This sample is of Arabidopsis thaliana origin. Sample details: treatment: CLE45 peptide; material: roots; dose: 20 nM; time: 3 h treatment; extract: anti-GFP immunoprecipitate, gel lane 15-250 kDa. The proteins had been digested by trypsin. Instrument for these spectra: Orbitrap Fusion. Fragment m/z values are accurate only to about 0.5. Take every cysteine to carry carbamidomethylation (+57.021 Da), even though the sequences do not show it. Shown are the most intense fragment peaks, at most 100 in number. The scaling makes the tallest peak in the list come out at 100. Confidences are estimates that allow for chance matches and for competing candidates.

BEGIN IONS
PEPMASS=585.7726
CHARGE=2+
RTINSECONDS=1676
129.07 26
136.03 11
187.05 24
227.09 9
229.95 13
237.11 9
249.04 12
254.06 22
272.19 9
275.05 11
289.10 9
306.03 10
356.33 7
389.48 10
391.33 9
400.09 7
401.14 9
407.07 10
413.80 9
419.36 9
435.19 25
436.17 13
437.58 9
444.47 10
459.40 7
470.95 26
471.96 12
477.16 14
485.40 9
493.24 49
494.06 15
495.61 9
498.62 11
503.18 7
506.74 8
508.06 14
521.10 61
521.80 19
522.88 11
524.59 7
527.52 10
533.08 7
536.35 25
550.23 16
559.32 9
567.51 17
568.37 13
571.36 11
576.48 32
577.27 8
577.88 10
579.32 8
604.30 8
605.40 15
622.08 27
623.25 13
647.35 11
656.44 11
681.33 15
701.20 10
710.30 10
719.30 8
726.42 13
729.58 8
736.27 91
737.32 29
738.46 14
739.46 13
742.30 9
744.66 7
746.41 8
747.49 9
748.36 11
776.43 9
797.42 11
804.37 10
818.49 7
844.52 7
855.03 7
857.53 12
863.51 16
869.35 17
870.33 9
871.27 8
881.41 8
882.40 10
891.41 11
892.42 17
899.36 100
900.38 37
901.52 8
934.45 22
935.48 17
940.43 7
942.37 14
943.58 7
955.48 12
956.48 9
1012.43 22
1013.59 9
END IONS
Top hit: GTLYNEGSSSR (99%)
Elemental formula: C47H75N15O20; Monoisotopic mass: 1169.5313 Da; Intensity explained: 32%; Cleavages seen: 5 of 10; Residues whose order the peaks leave open: G1-T2, N5-E6, S8-R11
Annotated peaks: {"y4": 436.17, "y5": 493.24, "y7": 736.27, "y8": 899.36, "y9": 1012.43, "y9^2+": 506.74, "b3": 272.19, "b4": 435.19, "y7-NH3": 719.30, "b3-H2O": 254.06, "p-H2O^2+": 576.48, "immonium Y": 136.03, "y5 iso1": 494.06, "y7 iso1": 737.32, "y8 iso1": 900.38, "y9 iso1": 1013.59}